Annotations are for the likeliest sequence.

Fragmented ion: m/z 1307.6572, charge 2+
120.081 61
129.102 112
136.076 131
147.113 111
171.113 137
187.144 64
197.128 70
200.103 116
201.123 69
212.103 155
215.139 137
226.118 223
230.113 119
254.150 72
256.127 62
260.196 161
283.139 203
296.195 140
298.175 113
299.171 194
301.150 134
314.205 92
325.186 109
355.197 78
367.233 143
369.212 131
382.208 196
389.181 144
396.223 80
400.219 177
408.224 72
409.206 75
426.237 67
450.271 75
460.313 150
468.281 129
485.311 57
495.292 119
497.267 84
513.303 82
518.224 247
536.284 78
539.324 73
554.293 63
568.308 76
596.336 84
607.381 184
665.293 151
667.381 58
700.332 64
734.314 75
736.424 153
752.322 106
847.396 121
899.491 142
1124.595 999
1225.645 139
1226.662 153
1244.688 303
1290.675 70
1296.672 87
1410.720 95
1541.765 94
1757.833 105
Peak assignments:
| m/z | ion |
|---|---|
| 120.081 | imm. F |
| 129.102 | y(1)-H2O |
| 136.076 | imm. Y |
| 147.113 | y(1) |
| 171.113 | b(2) |
| 187.144 | int TL-CO |
| 197.128 | int TL-H2O |
| 200.103 | int AQ |
| 201.123 | int SI |
| 212.103 | int QT-H2O |
| 215.139 | int TL |
| 226.118 | int PQ |
| 230.113 | int QT |
| 260.196 | y(2) |
| 283.139 | int AQT-H2O |
| 296.195 | int SIL-H2O |
| 299.171 | b(3) |
| 301.150 | int AQT |
| 314.205 | int SIL |
| 382.208 | b(4)-H2O |
| 389.181 | int PQY |
| 400.219 | b(4) |
| 460.313 | y(4) |
| 485.311 | a(5) |
| 495.292 | b(5)-H2O |
| 513.303 | b(5) |
| 518.224 | int PQYE |
| 596.336 | b(6)-H2O |
| 607.381 | y(5) |
| 665.293 | int PQYEF |
| 667.381 | b(7)-H2O |
| 736.424 | y(6) |
| 752.322 | int PQYEFS |
| 899.491 | y(7) |
| 1124.595 | y(9) |
| 1225.645 | y(10) |
| 1296.672 | y(11) |
| 1410.720 | y(12) |
| 1541.765 | y(13) |
| 1757.833 | y(15) |
Candidates, best first:
  VAQTLTATADTMNATPQYEFSILK - 0.99
Mods: none; Molecular formula: C115H184N28O39S; Theoretical neutral mass: 2613.2996 Da; Bond coverage: 16 of 23; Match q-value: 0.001; Observed mass: 2613.300 Da; Stretches of unproven order: V1-A2, T6-A9, D10-T11, P16-Q17, S21-I22

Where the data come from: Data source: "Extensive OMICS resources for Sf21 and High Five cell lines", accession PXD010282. The study's record names Spodoptera frugiperda and Trichoplusia ni. The sample: strain: Sf21; material: cells; extract: tryptic peptides, high pH reversed-phase prefractionated; method: MaxQuant Andromeda peak list, HCD FTMS. Proteins were proteolysed with trypsin. Multiply charged fragments may be listed at their singly charged m/z, since the data were charge-deconvoluted.